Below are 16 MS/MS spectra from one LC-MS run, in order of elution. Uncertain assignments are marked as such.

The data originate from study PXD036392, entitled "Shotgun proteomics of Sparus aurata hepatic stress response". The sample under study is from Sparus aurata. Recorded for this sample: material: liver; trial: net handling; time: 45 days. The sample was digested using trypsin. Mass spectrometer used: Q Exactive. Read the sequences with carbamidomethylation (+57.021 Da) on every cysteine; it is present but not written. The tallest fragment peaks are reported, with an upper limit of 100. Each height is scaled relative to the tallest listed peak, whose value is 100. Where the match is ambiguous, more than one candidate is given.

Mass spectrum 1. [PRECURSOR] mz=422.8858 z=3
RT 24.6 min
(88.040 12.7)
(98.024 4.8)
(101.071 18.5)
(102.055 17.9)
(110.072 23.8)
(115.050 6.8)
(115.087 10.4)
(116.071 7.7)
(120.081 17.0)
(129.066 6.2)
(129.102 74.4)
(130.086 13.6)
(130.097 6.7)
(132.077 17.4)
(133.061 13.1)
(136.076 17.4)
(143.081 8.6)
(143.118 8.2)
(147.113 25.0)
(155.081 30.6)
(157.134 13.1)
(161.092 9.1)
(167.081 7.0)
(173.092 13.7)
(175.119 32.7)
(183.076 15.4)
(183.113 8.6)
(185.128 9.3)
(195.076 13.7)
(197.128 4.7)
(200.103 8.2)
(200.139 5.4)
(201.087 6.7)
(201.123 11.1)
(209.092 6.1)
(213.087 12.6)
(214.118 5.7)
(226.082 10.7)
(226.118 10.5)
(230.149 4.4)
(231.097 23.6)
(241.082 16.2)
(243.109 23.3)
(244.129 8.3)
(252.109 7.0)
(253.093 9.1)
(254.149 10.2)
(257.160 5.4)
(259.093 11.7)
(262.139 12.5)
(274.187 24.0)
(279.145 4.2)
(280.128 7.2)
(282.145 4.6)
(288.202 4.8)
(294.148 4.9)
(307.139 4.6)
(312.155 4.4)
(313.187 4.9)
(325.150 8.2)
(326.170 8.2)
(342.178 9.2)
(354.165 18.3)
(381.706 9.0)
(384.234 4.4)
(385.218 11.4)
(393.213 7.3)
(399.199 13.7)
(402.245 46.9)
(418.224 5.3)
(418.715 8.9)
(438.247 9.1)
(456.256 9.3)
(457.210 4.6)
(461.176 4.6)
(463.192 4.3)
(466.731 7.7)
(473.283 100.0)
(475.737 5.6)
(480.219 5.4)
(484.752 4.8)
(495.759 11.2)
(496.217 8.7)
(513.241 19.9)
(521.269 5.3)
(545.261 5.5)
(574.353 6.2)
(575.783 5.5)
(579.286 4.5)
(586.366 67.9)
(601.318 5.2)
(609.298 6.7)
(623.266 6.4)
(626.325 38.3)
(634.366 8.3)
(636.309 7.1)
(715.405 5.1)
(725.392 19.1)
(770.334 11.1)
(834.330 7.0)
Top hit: EAVNQVLNHDK
P(correct): 99%
Mass error: -0.7 ppm
Source protein: Receptor expression-enhancing protein (zgc:101744, A0A671VCX6)
Precursor neutral mass: 1265.636 Da
Labelled peaks:
* 88.04 = Imm-D
* 101.07 = Imm-Q
* 102.06 = a1
* 110.07 = Imm-H
* 129.10 = y1-H2O
* 130.09 = y1-NH3
* 147.11 = y1
* 173.09 = a2
* 183.08 = b2-H2O
* 200.10 = y3++
* 201.09 = b2
* 244.13 = y2-H2O
* 262.14 = y2
* 282.15 = b3-H2O
* 342.18 = int(VNQ)
* 399.20 = y3
* 418.22 = y7-H2O++
* 418.72 = y7-NH3++
* 475.74 = y8-NH3++
* 480.22 = int(LNHD)
* 496.22 = y4-NH3
* 513.24 = y4
* 609.30 = y5-NH3
* 626.33 = y5
* 725.39 = y6
Probable second peptide in the scan: EELAQVR (2+, m/z 422.73): y1 175.12, b2 259.09, y2 274.19, y3 402.25, y4 473.28, y5 586.37, y6 715.41

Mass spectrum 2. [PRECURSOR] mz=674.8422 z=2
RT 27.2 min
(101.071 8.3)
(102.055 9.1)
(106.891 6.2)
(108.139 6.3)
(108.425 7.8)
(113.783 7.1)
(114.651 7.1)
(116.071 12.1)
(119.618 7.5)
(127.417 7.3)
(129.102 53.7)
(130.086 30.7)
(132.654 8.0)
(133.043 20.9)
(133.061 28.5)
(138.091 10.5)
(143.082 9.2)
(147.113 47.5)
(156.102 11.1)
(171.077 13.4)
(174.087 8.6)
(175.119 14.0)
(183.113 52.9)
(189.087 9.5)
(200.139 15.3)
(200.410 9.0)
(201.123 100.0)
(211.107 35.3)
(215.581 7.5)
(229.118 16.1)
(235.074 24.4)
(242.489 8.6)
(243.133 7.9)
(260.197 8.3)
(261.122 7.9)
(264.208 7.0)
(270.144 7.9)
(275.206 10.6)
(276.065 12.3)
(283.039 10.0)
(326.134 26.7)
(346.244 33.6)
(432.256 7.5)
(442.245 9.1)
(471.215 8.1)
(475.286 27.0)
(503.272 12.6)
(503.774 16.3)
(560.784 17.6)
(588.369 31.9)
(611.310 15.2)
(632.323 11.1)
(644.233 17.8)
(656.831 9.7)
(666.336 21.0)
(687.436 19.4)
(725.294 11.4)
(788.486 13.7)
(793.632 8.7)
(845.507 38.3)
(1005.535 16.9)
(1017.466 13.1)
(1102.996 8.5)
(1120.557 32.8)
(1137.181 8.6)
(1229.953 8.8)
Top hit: EVDCGTVLEAKK
P(correct): 99%
Mass error: -0.4 ppm
Source protein: Soluble scavenger receptor cysteine-rich domain-containing protein SSC5D (LOC115573554, A0A671VY82)
Precursor neutral mass: 1347.670 Da
Labelled peaks:
* 102.06 = a1
* 129.10 = y1-H2O
* 130.09 = y1-NH3
* 133.04 = Imm-C(cam)
* 147.11 = y1
* 200.14 = int(AK)
* 201.12 = a2
* 211.11 = b2-H2O
* 229.12 = b2
* 243.13 = int(LE)
* 275.21 = y2
* 276.07 = int(DC)
* 326.13 = b3-H2O
* 346.24 = y3
* 475.29 = y4
* 503.27 = y9++
* 560.78 = y10++
* 588.37 = y5
* 644.23 = b6-H2O
* 666.34 = precursor-NH3++
* 687.44 = y6
* 788.49 = y7
* 845.51 = y8
* 1005.54 = y9
* 1120.56 = y10

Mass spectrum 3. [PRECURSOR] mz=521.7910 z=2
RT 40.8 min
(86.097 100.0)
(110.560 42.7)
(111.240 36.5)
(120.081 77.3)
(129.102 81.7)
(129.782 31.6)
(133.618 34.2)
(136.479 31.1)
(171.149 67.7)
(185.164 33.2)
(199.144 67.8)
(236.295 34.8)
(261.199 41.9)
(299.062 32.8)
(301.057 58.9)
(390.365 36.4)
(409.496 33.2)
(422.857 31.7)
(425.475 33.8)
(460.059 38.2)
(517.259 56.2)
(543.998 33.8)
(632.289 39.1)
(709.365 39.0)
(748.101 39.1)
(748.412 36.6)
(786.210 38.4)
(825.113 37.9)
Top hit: VVIVDPDTGK
P(correct): 90%
Mass error: -3.0 ppm
Source protein: Desmoplakin (DSP, A0A671Y523)
Precursor neutral mass: 1041.567 Da
Labelled peaks:
* 86.10 = Imm-L/I
* 129.10 = y1-H2O
* 171.15 = a2
* 199.14 = b2
* 517.26 = y5
* 632.29 = y6

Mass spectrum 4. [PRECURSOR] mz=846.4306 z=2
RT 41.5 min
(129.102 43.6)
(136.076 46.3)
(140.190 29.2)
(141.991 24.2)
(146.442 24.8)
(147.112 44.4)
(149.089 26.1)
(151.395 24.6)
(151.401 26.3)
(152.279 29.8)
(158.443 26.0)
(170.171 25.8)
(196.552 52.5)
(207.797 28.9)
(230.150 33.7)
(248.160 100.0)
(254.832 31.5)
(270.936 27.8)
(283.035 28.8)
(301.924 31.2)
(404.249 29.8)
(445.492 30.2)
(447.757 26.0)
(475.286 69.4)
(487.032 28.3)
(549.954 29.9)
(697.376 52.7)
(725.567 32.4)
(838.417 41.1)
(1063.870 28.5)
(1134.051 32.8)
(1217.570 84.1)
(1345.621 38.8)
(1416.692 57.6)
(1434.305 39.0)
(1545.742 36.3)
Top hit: RGPCIIYNQDAGVTK
P(correct): 90%
Mass error: +0.3 ppm
Source protein: Ribosomal protein L4 (RPL4, A0A671VF19)
Precursor neutral mass: 1690.847 Da
Labelled peaks:
* 129.10 = y1-H2O
* 136.08 = Imm-Y
* 147.11 = y1
* 230.15 = y2-H2O
* 248.16 = y2
* 404.25 = y4
* 475.29 = y5
* 697.38 = b6
* 1217.57 = b10
* 1345.62 = b12
* 1545.74 = b14

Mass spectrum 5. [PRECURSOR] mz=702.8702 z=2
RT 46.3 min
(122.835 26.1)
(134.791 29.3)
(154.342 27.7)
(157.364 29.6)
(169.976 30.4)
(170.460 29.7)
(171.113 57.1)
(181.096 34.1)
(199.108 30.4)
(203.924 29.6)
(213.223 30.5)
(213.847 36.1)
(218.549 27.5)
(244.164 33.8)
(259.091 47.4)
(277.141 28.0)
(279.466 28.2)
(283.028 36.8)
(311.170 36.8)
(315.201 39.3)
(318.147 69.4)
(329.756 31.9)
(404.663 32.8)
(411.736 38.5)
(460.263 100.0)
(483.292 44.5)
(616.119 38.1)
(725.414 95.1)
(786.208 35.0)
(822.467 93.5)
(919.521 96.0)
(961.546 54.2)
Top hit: GLWERAQEFLR
P(correct): 35%
Lower-ranked matches: ESAPTPPPPSSLPK (20%); other (45%)
Precursor neutral mass: 1403.726 Da
Labelled peaks, assuming the first:
* 171.11 = b2
* 460.26 = y7++
* 919.52 = y7

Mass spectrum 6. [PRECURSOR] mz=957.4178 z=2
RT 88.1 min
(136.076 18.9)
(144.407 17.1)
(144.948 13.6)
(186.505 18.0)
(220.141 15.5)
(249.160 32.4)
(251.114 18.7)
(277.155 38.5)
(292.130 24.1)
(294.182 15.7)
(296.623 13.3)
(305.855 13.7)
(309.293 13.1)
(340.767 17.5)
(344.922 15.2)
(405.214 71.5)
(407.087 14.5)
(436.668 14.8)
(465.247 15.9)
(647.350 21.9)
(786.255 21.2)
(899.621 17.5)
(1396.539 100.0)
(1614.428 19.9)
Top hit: IYQLPDADSDEDEEFK
P(correct): 90%
Mass error: -0.2 ppm
Source protein: Septin (zgc:63587, A0A671TLZ5)
Precursor neutral mass: 1912.821 Da
Labelled peaks:
* 136.08 = Imm-Y
* 249.16 = a2
* 277.16 = b2
* 292.13 = int(YQ)
* 294.18 = y2
* 405.21 = b3
* 1396.54 = y12

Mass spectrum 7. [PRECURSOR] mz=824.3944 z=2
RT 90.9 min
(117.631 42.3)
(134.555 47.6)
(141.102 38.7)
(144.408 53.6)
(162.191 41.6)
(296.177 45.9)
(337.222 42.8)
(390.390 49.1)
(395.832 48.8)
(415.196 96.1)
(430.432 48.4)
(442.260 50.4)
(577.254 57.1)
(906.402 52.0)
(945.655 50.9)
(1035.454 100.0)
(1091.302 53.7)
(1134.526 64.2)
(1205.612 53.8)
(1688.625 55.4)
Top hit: IWDVVEQGDIGCTR
P(correct): 90%
Mass error: +1.2 ppm
Source protein: Complement component c3b, tandem duplicate 1 (LOC115587157, A0A671TD78)
Precursor neutral mass: 1646.774 Da
Labelled peaks:
* 415.20 = b3
* 906.40 = y8
* 1035.45 = y9
* 1134.53 = y10

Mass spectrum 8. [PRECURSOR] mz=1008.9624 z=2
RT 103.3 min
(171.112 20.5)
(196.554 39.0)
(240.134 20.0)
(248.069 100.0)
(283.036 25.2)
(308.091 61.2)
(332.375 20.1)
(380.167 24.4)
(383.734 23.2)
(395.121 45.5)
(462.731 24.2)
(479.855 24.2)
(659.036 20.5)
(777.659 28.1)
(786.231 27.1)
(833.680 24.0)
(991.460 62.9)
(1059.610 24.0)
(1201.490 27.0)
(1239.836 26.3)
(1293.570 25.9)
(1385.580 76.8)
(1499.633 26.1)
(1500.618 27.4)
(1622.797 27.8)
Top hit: VGFTLNPSPHELCAVSCE
P(correct): 90%
Mass error: +1.1 ppm
Precursor neutral mass: 2015.910 Da
Labelled peaks:
* 308.09 = y2
* 395.12 = y3
* 1201.49 = y10
* 1385.58 = y12
* 1499.63 = y13
* 1622.80 = b15

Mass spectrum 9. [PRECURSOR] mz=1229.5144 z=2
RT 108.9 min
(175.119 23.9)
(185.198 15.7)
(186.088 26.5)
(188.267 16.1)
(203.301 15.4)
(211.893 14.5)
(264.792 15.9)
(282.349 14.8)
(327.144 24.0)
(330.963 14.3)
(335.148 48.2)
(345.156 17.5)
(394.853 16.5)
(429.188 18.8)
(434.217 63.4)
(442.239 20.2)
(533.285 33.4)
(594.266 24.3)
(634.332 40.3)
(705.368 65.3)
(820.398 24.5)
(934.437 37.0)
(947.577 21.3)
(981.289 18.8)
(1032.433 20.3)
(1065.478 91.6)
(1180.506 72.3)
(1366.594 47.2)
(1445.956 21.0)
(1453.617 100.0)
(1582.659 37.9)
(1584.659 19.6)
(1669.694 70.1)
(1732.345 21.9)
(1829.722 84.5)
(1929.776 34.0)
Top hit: GQWGTVCSESWDMNDATVVCR
P(correct): 99%
Mass error: -0.2 ppm
Precursor neutral mass: 2457.014 Da
Labelled peaks:
* 175.12 = y1
* 186.09 = b2
* 327.14 = int(WGT-H2O)
* 335.15 = y2
* 345.16 = int(WGT)
* 429.19 = b4
* 434.22 = y3
* 533.29 = y4
* 634.33 = y5
* 705.37 = y6
* 820.40 = y7
* 934.44 = y8
* 1065.48 = y9
* 1180.51 = y10
* 1366.59 = y11
* 1453.62 = y12
* 1582.66 = y13
* 1669.69 = y14
* 1829.72 = y15

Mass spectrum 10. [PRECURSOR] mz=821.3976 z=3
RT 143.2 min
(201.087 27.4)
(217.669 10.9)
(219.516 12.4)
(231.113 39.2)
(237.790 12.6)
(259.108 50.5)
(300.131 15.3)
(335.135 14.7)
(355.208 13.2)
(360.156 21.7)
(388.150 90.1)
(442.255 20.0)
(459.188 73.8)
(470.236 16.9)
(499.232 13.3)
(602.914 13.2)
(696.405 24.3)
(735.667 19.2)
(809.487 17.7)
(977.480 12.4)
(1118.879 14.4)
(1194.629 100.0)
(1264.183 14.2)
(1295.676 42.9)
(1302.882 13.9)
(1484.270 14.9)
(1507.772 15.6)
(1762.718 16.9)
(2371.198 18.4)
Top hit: [-17.0265]-QFEAVYGNQFTPCQLLLDHAK
P(correct): 90%
Mass error: -1.1 ppm
Source protein: Trifunctional enzyme subunit alpha, mitochondrial (HADHA, A0A671Z208)
Precursor neutral mass: 2461.171 Da
Labelled peaks:
* 201.09 = int(EA)
* 231.11 = a2
* 259.11 = b2
* 300.13 = int(GNQ)
* 335.14 = int(YGN)
* 355.21 = y3
* 360.16 = a3
* 388.15 = b3
* 459.19 = b4
* 470.24 = y4
* 499.23 = int(PCQL)
* 696.41 = y6
* 809.49 = y7
* 1194.63 = y10
* 1295.68 = y11

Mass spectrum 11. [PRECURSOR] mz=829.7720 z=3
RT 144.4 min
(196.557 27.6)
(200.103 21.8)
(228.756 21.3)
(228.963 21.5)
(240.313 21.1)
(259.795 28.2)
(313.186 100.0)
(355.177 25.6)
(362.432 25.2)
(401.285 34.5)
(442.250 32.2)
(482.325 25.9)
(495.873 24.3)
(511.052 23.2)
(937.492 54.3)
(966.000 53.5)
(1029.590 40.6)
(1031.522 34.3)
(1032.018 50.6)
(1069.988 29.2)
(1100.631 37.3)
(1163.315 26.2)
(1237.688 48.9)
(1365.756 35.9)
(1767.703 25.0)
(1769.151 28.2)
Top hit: IAQIMGPPDQAQHAAEIISDLLR
P(correct): 90%
Mass error: -0.4 ppm
Source protein: Far upstream element (FUSE) binding protein 1 (FUBP1, A0A671VBB2)
Precursor neutral mass: 2486.294 Da
Labelled peaks:
* 200.10 = int(AQ)
* 313.19 = b3
* 401.29 = y3
* 937.49 = y17++
* 966.00 = y18++
* 1029.59 = y9
* 1031.52 = y19++
* 1032.02 = y19++ isotope
* 1100.63 = y10
* 1237.69 = y11
* 1365.76 = y12

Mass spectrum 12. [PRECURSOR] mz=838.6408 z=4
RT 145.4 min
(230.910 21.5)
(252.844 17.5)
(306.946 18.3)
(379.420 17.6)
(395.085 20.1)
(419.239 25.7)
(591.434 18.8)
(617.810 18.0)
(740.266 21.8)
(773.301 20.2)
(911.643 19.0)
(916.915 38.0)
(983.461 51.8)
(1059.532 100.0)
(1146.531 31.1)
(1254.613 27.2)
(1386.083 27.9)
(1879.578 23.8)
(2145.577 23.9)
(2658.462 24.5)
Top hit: LLTHSMGGEGYLNFMGNEFGHPEWLDFPR
P(correct): 60%
Lower-ranked matches: other (40%)
Precursor neutral mass: 3350.534 Da
Labelled peaks:
* 419.24 = y3
* 983.46 = b10
* 1059.53 = y8
* 1146.53 = b11

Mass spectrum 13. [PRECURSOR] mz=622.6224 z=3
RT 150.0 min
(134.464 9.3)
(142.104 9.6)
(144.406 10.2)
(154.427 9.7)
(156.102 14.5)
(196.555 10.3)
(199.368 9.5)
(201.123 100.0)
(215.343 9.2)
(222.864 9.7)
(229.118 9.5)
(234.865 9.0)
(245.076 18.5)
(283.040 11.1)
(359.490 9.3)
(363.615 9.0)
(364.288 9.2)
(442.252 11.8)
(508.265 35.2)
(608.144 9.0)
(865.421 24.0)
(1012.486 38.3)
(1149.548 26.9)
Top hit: DLEDMIHFELDFWR
P(correct): 90%
Mass error: -0.0 ppm
Source protein: Carboxypeptidase A1 (CPA1, A0A671V027)
Precursor neutral mass: 1864.845 Da
Labelled peaks:
* 201.12 = a2
* 229.12 = b2
* 245.08 = int(ED)
* 508.27 = y3
* 865.42 = y6
* 1012.49 = y7
* 1149.55 = y8

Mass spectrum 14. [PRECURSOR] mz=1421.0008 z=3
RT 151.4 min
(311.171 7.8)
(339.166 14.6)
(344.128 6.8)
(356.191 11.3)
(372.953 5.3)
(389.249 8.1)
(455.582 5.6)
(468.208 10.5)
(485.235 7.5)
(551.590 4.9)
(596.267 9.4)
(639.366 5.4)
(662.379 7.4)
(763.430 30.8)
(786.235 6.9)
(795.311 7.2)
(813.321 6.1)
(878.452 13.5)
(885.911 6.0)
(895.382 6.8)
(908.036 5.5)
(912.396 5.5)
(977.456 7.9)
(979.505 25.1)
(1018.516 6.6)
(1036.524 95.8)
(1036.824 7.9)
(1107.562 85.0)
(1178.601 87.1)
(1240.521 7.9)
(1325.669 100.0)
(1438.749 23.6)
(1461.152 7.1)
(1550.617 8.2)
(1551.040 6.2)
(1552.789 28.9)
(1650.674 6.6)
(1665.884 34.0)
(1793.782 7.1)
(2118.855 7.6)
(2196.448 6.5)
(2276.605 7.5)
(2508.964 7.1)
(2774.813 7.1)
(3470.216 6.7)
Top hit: QNLEESEVTNSYFHDDNLMETVLNLFAAGTDTTATTLR
P(correct): 90%
Mass error: +0.0 ppm
Source protein: Uncharacterized protein (LOC115574503, A0A671X3S2)
Precursor neutral mass: 4259.981 Da
Labelled peaks:
* 339.17 = b3-NH3
* 356.19 = b3
* 389.25 = y3
* 468.21 = b4-NH3
* 485.24 = b4
* 596.27 = b5-H2O
* 662.38 = y6
* 763.43 = y7
* 813.32 = b7-NH3
* 878.45 = y8
* 912.40 = b8-NH3
* 979.51 = y9
* 1018.52 = y10-H2O
* 1036.52 = y10
* 1107.56 = y11
* 1178.60 = y12
* 1240.52 = b21-NH3++
* 1325.67 = y13
* 1438.75 = y14
* 1552.79 = y15
* 1665.88 = y16

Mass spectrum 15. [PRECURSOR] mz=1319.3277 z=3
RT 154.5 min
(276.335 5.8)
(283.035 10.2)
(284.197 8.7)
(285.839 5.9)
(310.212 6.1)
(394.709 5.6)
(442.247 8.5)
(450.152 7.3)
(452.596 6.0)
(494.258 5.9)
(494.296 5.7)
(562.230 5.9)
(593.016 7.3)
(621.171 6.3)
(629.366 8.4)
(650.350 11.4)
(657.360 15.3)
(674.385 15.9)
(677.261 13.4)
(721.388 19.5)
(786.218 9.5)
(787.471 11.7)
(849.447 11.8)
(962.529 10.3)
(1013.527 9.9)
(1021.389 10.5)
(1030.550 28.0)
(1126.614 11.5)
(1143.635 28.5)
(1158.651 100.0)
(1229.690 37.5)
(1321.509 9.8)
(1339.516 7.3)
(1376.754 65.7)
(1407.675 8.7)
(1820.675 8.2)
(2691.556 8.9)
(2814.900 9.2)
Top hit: AVIYNLLDQIPDMFADTNESETVFAPVIQAGVEAFK
P(correct): 90%
Mass error: +0.3 ppm
Source protein: SEC24 homolog D, COPII coat complex component (SEC24D, A0A671YUA6)
Precursor neutral mass: 3954.961 Da
Labelled peaks:
* 284.20 = b3
* 310.21 = int(PVI)
* 494.26 = y4
* 562.23 = int(PDMFA)
* 650.35 = y6
* 657.36 = b6-NH3
* 674.39 = b6
* 677.26 = int(PDMFAD)
* 721.39 = y7
* 787.47 = b7
* 849.45 = y8
* 962.53 = y9
* 1013.53 = b9-NH3
* 1030.55 = b9
* 1126.61 = b10-NH3
* 1143.64 = b10
* 1158.65 = y11
* 1229.69 = y12
* 1376.75 = y13

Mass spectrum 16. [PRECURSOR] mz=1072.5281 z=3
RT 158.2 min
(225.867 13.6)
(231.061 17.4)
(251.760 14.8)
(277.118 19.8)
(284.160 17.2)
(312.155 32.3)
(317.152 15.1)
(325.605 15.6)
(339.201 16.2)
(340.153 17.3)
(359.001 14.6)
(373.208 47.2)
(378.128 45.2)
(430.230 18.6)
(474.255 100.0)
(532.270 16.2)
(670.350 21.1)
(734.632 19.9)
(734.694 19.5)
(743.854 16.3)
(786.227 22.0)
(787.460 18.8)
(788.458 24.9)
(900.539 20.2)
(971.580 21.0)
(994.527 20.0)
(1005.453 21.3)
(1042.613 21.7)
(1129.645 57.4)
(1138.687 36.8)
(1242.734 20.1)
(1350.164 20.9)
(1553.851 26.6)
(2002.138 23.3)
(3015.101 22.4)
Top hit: DDFLTGDQLMFEYSPDVISAALSLLTPEK
P(correct): 90%
Mass error: -0.2 ppm
Source protein: Nardilysin convertase (NRDC, A0A671YTR9)
Precursor neutral mass: 3214.562 Da
Labelled peaks:
* 231.06 = b2
* 277.12 = int(FE)
* 312.16 = int(PDV)
* 373.21 = y3
* 378.13 = b3
* 474.26 = y4
* 787.46 = y7
* 900.54 = y8
* 971.58 = y9
* 1005.45 = b9
* 1042.61 = y10
* 1129.65 = y11
* 1242.73 = y12